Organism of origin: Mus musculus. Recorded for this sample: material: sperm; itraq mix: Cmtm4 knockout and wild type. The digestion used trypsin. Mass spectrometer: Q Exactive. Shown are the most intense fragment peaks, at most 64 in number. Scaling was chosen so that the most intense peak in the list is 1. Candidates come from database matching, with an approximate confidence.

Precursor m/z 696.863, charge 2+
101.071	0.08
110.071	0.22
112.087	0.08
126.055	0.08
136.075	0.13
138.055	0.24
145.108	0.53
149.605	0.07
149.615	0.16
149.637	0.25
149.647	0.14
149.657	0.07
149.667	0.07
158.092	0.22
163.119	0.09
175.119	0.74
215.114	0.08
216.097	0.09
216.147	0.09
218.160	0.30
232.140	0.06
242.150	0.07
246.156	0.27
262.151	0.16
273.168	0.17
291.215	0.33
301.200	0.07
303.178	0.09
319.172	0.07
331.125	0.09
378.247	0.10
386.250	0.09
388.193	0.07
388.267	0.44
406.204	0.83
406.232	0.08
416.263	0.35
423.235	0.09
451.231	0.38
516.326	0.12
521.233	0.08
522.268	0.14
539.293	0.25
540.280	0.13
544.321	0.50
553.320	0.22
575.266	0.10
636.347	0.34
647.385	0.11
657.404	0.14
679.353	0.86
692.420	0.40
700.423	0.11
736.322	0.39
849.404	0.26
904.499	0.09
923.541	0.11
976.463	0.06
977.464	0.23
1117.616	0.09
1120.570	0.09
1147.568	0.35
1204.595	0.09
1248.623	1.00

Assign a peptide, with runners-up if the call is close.
[+144.1021]-TGLQLSQDSSGR
P(correct): 99%

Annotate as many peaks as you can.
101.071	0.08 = imm(Q)
110.071	0.22 = unknown
112.087	0.08 = imm(R-NH3)
126.055	0.08 = unknown
136.075	0.13 = unknown
138.055	0.24 = unknown
145.108	0.53 = intact tag
149.605	0.07 = unknown
149.615	0.16 = unknown
149.637	0.25 = unknown
149.647	0.14 = unknown
149.657	0.07 = unknown
149.667	0.07 = unknown
158.092	0.22 = y1-NH3
163.119	0.09 = unknown
175.119	0.74 = y1
215.114	0.08 = y2-NH3
216.097	0.09 = unknown
216.147	0.09 = unknown
218.160	0.30 = a1
232.140	0.06 = y2
242.150	0.07 = unknown
246.156	0.27 = b1
262.151	0.16 = unknown
273.168	0.17 = unknown
291.215	0.33 = unknown
301.200	0.07 = unknown
303.178	0.09 = b2
319.172	0.07 = y3
331.125	0.09 = int SQD
378.247	0.10 = unknown
386.250	0.09 = unknown
388.193	0.07 = y4-H2O
388.267	0.44 = a3
406.204	0.83 = y4
406.232	0.08 = unknown
416.263	0.35 = b3
423.235	0.09 = unknown
451.231	0.38 = unknown
516.326	0.12 = a4
521.233	0.08 = y5
522.268	0.14 = unknown
539.293	0.25 = unknown
540.280	0.13 = unknown
544.321	0.50 = b4
553.320	0.22 = unknown
575.266	0.10 = unknown
636.347	0.34 = unknown
647.385	0.11 = unknown
657.404	0.14 = b5
679.353	0.86 = unknown
692.420	0.40 = unknown
700.423	0.11 = unknown
736.322	0.39 = y7
849.404	0.26 = y8
904.499	0.09 = unknown
923.541	0.11 = unknown
976.463	0.06 = unknown
977.464	0.23 = y9
1117.616	0.09 = unknown
1120.570	0.09 = unknown
1147.568	0.35 = y11
1204.595	0.09 = unknown
1248.623	1.00 = unknown

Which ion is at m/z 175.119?
m/z 175.119 represents y1, namely the last residue (R), charge 1+.